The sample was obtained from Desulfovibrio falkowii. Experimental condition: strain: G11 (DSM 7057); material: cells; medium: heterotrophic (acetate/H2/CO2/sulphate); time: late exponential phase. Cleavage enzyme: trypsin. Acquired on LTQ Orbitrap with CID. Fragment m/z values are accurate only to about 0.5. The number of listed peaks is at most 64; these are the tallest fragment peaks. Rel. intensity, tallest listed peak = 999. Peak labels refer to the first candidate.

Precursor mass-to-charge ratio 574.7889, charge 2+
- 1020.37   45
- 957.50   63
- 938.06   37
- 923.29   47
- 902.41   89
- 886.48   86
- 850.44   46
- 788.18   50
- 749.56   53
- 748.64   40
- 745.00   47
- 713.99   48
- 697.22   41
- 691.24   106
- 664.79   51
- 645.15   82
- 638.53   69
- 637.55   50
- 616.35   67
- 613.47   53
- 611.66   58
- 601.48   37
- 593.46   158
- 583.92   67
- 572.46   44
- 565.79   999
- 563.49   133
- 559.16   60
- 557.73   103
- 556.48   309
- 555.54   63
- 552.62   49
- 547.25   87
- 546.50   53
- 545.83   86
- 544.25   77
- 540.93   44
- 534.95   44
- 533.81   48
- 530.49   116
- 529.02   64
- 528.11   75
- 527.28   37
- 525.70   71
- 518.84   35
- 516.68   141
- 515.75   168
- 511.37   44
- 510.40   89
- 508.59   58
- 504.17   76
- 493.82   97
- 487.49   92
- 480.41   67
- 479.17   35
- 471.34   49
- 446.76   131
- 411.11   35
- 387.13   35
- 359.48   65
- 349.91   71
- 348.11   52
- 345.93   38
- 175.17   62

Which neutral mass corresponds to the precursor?
1147.563 Da. Working: subtract the proton mass 1.00728 from the m/z, then multiply by 2.

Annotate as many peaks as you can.
y1 at 175.17; y4 at 487.49; y5 at 616.35; y7 2+ at 446.76; y8 at 1020.37; b3-NH3 at 387.13; b5-NH3 at 645.15; b7-NH3 at 886.48; b8-NH3 at 957.50; precursor-H2O 2+ at 565.79

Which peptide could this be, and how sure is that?
QQFEEQLAR
Chance of being right: 99%

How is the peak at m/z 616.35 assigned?
m/z 616.35 is y5: the last 5 residues (EQLAR), charge 1+.

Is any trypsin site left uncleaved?
Missed sites: 0.

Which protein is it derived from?
SurA N-terminal domain-containing protein (Defa_16230, A0ABQ0E999), residues 108 to 116.

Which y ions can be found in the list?
y1, y4, y5, y7 and y8.